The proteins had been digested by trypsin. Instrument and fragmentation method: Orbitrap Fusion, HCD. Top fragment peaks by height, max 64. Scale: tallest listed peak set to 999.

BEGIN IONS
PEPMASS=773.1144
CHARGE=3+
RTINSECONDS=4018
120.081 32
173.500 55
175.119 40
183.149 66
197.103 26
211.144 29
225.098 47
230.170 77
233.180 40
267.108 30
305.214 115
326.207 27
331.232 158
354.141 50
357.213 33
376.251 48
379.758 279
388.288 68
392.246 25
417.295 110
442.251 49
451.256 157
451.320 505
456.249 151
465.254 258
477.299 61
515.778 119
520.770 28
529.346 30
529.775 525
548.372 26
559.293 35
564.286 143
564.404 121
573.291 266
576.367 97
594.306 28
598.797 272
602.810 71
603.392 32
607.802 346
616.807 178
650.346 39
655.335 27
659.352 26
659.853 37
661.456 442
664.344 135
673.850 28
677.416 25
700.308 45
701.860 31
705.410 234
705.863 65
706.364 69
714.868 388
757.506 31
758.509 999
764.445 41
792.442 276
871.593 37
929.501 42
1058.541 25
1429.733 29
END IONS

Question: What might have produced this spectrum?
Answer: [TMTpro]-ATVESHESSLTLPPIK[TMTpro] - 0.99

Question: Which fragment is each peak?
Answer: y4 at 758.509 | b7++ at 529.775 | y1 at 451.320 | y3 at 661.456 | b11-H2O++ at 714.868 | b9-H2O++ at 607.802 | y4++ at 379.758 | b5 at 792.442 | b8++ at 573.291 | b6++ at 465.254 | b4 at 705.410 | b9++ at 616.807 | y3++ at 331.232 | b6-H2O++ at 456.249 | b8-H2O++ at 564.286 | b10-H2O++ at 664.344 | y2 at 564.404 | cleaved tag at 305.214 | b3 at 576.367 | int(LP-CO) at 183.149 | b2 at 477.299 | int(ESH) at 354.141 | b1 at 376.251 | int(SH) at 225.098 | b6 at 929.501 | a5 at 764.445 | y5 at 871.593 | int(HE) at 267.108 | int(LP) at 211.144 | b7-H2O++ at 520.770 | int(SH-CO) at 197.103 | a3 at 548.372 | a4 at 677.416 | b7 at 1058.541

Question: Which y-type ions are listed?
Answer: y1, y2, y3, y4 and y5.

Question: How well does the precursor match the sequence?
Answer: m/z calculated: 773.1135. Resulting error: +1.2 ppm.

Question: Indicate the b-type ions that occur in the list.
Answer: b1, b2, b3, b4, b5, b6, b7, b8 and b9.